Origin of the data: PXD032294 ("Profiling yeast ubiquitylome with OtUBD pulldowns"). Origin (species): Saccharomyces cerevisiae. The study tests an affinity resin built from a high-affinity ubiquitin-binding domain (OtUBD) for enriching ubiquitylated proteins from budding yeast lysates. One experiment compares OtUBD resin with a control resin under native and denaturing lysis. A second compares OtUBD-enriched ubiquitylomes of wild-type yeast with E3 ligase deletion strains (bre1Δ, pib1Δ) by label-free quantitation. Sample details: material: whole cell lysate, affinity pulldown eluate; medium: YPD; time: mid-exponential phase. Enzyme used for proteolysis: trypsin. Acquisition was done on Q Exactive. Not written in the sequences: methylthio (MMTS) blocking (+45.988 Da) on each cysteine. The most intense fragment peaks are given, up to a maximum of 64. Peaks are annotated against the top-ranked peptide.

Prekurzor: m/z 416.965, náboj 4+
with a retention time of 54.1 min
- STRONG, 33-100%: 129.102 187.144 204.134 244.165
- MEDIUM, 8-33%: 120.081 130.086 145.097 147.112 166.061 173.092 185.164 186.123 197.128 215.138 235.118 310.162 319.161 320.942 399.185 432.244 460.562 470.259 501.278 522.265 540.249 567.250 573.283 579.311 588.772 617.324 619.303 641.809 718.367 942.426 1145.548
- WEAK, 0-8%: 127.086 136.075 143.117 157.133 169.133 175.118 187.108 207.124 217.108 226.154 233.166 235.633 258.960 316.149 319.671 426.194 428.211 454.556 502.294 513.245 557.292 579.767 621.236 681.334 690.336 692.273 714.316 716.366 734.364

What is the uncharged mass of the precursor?
1663.831 Da, from (m/z − 1.00728) × 4.

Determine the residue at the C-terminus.
The residue is lysine (K).

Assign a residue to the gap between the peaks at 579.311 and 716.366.
That is a gap of 137.055, so it matches histidine (H) (residue mass 137.059).

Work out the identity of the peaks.
147.112 [y1], 204.134 [y2], 319.161 [y3], 432.244 [y4], 579.311 [y5], 716.366 [y6], 1145.548 [y10], 573.283 [y10++], 641.809 [y11++], 428.211 [y11+++], 690.336 [y12++], 460.562 [y12+++], 173.092 [b2], 129.102 [y1-H2O], 130.086 [y1-NH3], 186.123 [y2-H2O], 187.108 [y2-NH3], 942.426 [y8-H2O], 681.334 [y12-H2O++], 145.097 [a2], 513.245 [DHFI internal], 120.081 [imm F]

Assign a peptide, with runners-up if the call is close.
ATLPHGKEDHFIDGK
ID confidence: 0.99
Close rivals: none

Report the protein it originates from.
Vacuolar calcium ion transporter (VCX1, Q99385), residues 181 to 195.

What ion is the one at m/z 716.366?
m/z 716.366: y6, the last 6 residues (HFIDGK), charge 1+.